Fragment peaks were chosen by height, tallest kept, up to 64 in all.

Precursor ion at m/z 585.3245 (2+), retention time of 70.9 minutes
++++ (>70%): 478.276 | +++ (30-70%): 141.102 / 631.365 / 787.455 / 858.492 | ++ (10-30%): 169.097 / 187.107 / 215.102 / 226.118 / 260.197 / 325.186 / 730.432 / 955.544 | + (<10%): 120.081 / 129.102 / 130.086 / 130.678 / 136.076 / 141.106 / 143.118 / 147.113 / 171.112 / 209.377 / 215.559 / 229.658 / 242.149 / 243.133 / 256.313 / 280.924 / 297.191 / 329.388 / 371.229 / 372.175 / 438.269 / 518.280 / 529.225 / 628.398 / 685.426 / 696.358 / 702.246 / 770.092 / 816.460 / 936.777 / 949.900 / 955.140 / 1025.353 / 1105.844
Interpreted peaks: {"y1-18": 129.102, "y1-17": 130.086, "internal-PA-28": 141.102, "y1": 147.113, "internal-PA": 169.097, "a2": 187.107, "b2": 215.102, "internal-PAG": 226.118, "internal-IE": 243.133, "y2": 260.197, "internal-PAGV": 325.186, "y3-18": 371.229, "internal-IEE": 372.175, "internal-PAGVI": 438.269, "y9(2+)": 478.276, "y4": 518.280, "y5": 631.365, "y6": 730.432, "y7": 787.455, "y8": 858.492, "y9": 955.544}
Best candidate: VDPAGVIEELK
Chance of being right: 99%
Mods: none
Explained intensity: 78%
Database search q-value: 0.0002
Protein: NADH-quinone oxidoreductase subunit F (THSYN_24450, A0A2K8UH99)
Residues: 43-53
Species: Candidatus Thiodictyon
Measured neutral mass: 1168.634 Da
Order taken from the database: V1-D2
Looks chimeric with: GLAIMGPGTLIK, charge 2, m/z 585.85; its peaks: b2 171.112, b3 242.149, y6 628.398, y7 685.426, y8 816.460

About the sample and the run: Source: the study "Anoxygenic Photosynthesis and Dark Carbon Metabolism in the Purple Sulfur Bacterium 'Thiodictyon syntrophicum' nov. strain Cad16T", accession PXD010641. This one is from Candidatus Thiodictyon syntrophicum str. Cad16. Purple sulfur bacterium str. Cad16T cultures were incubated in dialysis bags in the Lake Cadagno chemocline for three months. Samples were taken during day (light) and night (dark) to compare the proteome by label-free quantitative proteomics. Experimental condition: strain: Cad16T; genome: GCA_002813775.1; material: cells from in situ dialysis bag culture; medium: autotrophic Pfennig's medium II; setting: Lake Cadagno chemocline, in situ. Digestion protease: trypsin. Acquired on Q Exactive with HCD.